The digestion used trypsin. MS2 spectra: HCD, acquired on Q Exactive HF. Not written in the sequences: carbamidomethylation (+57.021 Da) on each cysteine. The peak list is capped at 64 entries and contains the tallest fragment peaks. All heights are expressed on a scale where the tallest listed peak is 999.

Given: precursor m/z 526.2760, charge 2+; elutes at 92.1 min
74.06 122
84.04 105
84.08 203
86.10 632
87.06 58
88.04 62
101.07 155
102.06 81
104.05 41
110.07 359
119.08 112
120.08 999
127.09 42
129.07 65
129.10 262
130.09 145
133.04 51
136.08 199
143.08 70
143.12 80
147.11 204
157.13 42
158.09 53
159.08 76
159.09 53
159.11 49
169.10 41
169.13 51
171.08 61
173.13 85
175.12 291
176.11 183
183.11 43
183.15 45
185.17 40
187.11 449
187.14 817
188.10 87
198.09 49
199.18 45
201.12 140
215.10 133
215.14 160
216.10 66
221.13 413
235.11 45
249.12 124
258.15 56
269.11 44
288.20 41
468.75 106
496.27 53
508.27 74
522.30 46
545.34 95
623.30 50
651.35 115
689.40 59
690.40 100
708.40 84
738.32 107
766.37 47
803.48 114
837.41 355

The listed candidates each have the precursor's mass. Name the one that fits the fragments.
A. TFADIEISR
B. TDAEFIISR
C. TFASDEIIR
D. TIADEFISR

It is D, TIADEFISR. b and y ions matched in the spectrum: 2 for A, 1 for B, 3 for C and 6 for D.

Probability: 99%
Marked peaks: a1+ 74.06 | Imm-E-H2O 84.04 | Imm-L/I 86.10 | Imm-D 88.04 | Imm-E 102.06 | Imm-F 120.08 | y1-NH3+ 158.09 | y1+ 175.12 | a2+ 187.14 | b2+ 215.14 | y4+ 522.30 | y5+ 651.35 | y6+ 766.37 | y7+ 837.41